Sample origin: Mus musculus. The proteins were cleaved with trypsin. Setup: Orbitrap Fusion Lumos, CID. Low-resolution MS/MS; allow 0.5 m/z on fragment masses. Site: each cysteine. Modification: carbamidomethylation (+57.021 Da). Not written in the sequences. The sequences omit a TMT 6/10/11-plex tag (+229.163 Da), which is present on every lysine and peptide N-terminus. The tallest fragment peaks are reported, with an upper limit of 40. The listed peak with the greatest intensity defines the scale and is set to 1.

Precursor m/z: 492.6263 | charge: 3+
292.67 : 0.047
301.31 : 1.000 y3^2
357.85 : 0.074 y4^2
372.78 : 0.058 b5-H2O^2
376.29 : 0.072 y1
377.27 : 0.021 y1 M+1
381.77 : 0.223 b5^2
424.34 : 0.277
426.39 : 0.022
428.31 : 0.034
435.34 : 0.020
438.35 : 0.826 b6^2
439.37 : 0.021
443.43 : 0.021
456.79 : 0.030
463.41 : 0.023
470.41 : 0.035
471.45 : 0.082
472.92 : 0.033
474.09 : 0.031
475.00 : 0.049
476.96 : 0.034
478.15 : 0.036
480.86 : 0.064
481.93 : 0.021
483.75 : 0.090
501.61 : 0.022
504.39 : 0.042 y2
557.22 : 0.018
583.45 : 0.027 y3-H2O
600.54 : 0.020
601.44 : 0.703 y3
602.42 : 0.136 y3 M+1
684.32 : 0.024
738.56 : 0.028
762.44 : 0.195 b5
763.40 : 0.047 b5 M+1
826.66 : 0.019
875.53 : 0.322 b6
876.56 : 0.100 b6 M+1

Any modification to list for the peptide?
Yes. Present: oxidation on M3.

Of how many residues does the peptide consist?
It has 9 residues.

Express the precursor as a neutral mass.
Mass (neutral) 1474.857 Da, computed as (m/z − 1.00728) × 3.

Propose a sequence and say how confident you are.
#1 LGM(ox)SQIPQK [very strong, 98%]

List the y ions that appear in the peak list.
y1, y2, y3 and y4.

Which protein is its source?
Utrophin (Utrn, E9Q6R7), residues 642 to 650.

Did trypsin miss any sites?
It has none.

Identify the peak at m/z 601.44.
Peak at m/z 601.44, assigned y3: the last 3 residues (PQK), charge 1+.